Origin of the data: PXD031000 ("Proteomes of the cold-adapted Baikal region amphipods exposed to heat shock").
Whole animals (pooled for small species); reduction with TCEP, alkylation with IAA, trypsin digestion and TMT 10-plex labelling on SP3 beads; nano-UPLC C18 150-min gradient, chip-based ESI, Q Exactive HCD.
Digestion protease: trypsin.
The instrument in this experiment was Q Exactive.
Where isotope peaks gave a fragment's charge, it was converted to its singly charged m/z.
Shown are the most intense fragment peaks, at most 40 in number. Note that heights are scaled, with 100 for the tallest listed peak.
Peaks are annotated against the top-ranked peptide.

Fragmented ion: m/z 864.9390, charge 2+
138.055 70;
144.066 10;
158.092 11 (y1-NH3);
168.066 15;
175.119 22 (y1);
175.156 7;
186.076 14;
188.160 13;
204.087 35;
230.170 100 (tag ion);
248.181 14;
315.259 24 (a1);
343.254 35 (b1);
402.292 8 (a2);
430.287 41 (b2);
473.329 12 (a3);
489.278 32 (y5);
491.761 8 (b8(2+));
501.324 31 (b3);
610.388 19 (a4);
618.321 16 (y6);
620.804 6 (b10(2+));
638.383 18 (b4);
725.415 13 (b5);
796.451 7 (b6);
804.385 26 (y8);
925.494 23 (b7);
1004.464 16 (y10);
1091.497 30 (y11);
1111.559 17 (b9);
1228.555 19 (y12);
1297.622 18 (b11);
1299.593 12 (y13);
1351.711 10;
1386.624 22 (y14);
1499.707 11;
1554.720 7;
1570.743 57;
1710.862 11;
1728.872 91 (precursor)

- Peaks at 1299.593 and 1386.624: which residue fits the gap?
  Taking the difference yields 87.031, in agreement with serine (S), residue mass 87.032.

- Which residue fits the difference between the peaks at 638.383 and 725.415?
  The gap equals 87.032 and corresponds to serine (S), which has a residue mass of 87.032.

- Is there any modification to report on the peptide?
  Reportable modification: yes; a TMT 6/10/11-plex tag on the N-terminus.

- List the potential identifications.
  (tmt)-LSAHSAEGEEGLSGR - confident, 99%

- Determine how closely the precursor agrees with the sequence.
  theoretical_mz=864.9393; error=-0.4 ppm.

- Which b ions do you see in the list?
  b1, b2, b3, b4, b5, b6, b7, b8, b9, b10 and b11.

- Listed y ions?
  y1, y5, y6, y8, y10, y11, y12, y13 and y14.

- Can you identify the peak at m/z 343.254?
  The m/z 343.254 peak is b1, meaning the first residue (L), charge 1+.